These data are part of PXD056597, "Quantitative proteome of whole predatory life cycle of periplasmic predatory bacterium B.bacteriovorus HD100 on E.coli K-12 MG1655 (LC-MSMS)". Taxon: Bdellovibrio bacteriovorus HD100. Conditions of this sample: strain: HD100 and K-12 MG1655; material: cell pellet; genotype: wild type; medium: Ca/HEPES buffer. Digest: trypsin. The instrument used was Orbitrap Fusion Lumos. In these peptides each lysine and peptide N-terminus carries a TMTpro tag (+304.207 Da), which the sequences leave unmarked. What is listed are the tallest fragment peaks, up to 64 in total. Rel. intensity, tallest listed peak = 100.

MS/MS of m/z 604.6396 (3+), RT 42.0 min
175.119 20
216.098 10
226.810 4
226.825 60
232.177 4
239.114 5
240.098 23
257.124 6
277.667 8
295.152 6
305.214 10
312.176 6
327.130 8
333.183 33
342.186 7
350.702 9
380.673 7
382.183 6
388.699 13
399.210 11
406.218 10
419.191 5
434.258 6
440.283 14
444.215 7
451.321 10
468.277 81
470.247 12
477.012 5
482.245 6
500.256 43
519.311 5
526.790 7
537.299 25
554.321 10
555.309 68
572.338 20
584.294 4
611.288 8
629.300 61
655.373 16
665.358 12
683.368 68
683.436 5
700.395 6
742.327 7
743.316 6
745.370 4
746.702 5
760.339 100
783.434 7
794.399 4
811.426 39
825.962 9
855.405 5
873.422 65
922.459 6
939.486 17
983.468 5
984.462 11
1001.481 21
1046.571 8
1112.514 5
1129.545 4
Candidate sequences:
1. YSQQQLMETSHR: 0.99
Chemical formula: C70[13C]7H123N21[15N]2O25S; Theoretical neutral mass: 1810.8957 Da; Explained intensity: 71%; Backbone bonds with an ion: 11 of 11; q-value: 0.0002; Taxon: Escherichia coli; Order taken from the database: none
Annotated peaks: [(760.34, "y6"), (468.28, "b1"), (555.31, "b2"), (683.37, "b3"), (873.42, "y7"), (629.30, "y5"), (500.26, "y4"), (811.43, "b4"), (537.30, "b2-H2O"), (1001.48, "y8"), (175.12, "y1"), (939.49, "b5"), (655.37, "a3"), (440.28, "a1"), (665.36, "b3-H2O"), (399.21, "y3"), (984.46, "y8-NH3"), (216.10, "internal-SQ"), (305.21, "cleaved tag"), (611.29, "y5-H2O"), (380.67, "y6++"), (742.33, "y6-H2O"), (783.43, "a4"), (257.12, "internal-QQ"), (295.15, "y2-NH3"), (743.32, "y6-NH3"), (482.25, "y4-H2O"), (382.18, "y3-NH3"), (312.18, "y2"), (922.46, "b5-NH3"), (983.47, "y8-H2O"), (855.41, "y7-H2O"), (1112.51, "y9-NH3"), (1129.55, "y9"), (794.40, "b4-NH3")]